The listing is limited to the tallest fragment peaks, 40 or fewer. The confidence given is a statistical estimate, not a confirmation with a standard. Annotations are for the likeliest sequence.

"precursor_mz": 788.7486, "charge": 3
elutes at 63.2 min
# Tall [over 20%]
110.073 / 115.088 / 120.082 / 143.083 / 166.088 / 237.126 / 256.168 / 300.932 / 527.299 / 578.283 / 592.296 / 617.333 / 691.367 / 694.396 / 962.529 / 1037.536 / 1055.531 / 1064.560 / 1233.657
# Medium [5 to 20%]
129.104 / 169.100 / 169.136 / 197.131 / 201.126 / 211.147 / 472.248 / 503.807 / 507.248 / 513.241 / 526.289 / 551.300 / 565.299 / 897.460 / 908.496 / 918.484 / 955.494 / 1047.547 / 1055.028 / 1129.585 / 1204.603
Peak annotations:
110.073 immonium H
115.088 a2
120.082 immonium F
143.083 b2
166.088 y1
201.126 internal LS
237.126 y2
256.168 b3
472.248 b5
592.296 y5
691.367 y6
897.460 y15^2
918.484 y8
955.494 b17^2
1047.547 y9
1055.028 y18^2
1055.531 b19-18^2
1064.560 b19^2
1204.603 b11
First choice: AALSEVFDKENIEQVVHFAAF
Confidence: 99%
Calculated mass: 2363.1798 Da
Error: +18.7 ppm
Bond coverage: 12 of 20
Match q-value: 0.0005
Neutral mass: 2363.224 Da
Cleavage: one end was not made by the enzyme
Stretches of unproven order: S4-E5, F7-N11, Q14-V15, F18-A19

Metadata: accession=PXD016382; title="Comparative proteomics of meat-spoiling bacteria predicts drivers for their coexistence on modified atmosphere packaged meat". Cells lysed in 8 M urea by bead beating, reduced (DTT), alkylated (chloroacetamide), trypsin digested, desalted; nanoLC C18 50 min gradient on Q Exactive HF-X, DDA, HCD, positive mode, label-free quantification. Conditions of this sample: material: bacterial cells; medium: meat simulation medium; time: exponential growth phase. The peptides result from digestion with trypsin. Spectra from Q Exactive HF-X, fragmentation method HCD.